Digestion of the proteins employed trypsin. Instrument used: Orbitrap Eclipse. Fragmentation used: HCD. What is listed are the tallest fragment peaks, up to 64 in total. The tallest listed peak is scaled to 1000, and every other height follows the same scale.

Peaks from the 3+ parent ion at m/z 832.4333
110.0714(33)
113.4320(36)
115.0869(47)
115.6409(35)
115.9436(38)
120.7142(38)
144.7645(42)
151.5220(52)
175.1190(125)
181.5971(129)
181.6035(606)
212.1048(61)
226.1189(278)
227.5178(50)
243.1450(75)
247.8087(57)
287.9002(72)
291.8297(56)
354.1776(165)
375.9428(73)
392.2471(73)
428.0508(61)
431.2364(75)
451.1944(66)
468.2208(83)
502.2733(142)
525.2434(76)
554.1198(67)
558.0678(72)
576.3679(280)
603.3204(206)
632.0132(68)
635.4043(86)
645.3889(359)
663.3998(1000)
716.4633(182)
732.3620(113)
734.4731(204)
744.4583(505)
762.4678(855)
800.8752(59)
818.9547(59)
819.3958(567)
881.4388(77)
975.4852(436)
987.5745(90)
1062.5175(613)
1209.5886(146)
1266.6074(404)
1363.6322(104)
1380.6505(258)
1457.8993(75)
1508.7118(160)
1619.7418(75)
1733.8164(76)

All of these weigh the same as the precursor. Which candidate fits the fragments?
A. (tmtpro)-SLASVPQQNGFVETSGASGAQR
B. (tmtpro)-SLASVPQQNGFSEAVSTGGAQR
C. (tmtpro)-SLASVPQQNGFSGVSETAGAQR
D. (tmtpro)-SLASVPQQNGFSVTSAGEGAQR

Option C. Matched b and y ions per candidate: 13 for A, 14 for B, 18 for C and 14 for D.

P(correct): 0.99
Peak annotations: 175.1190 [y1 +R], 431.2364 [y4 +GAQ], 502.2733 [y5 +A], 603.3204 [y6 +T], 732.3620 [y7 +E], 819.3958 [y8 +S], 975.4852 [y10 +GV], 1062.5175 [y11 +S], 1209.5886 [y12 +F], 1266.6074 [y13 +G], 1380.6505 [y14 +N], 1508.7118 [y15 +Q], 1733.8164 [y17 +PQ], 392.2471 [b1 +(tmtpro)-S], 576.3679 [b3 +LA], 663.3998 [b4 +S], 762.4678 [b5 +V], 987.5745 [b7 +PQ], 1363.6322 [y14-NH3], 1619.7418 [y16-NH3], 645.3889 [b4-H2O], 744.4583 [b5-H2O], 635.4043 [a4], 734.4731 [a5], 226.1189 [internal PQ], 354.1776 [internal PQQ], 468.2208 [internal PQQN], 525.2434 [internal PQQNG]